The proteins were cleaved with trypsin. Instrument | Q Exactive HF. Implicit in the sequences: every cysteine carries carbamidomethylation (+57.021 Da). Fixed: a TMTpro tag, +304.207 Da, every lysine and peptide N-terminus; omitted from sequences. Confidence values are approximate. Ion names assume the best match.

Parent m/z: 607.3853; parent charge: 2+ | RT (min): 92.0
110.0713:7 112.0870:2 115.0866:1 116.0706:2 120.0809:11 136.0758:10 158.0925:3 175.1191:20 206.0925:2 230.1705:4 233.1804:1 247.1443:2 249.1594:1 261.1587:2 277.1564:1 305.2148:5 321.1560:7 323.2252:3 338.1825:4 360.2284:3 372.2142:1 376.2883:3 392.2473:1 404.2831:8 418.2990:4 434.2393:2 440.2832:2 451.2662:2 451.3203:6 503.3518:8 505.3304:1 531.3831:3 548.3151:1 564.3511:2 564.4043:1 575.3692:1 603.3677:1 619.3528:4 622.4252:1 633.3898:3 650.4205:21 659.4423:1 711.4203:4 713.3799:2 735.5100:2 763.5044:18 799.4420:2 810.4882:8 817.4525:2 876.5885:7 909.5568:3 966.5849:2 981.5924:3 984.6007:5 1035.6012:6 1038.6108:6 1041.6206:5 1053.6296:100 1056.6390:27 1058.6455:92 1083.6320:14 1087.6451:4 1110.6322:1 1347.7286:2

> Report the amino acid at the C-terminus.
Arginine, R.

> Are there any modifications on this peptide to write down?
The answer is no.

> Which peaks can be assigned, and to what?
650.4205: b3, 175.1191: y1, 763.5044: b4, 120.0809: Imm-F, 136.0758: Imm-Y, 404.2831: b1, 810.4882: y6, 503.3518: b2, 876.5885: b5, 321.1560: y2-NH3, 305.2148: tag ion, 711.4203: y5, 338.1825: y2, 158.0925: y1-NH3, 376.2883: a1, 360.2284: internal VFI, 735.5100: a4, 434.2393: y3-NH3, 451.2662: y3, 564.3511: y4, 112.0870: Imm-R-NH3, 622.4252: a3

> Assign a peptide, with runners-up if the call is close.
VVFIIYR (firm, 99%)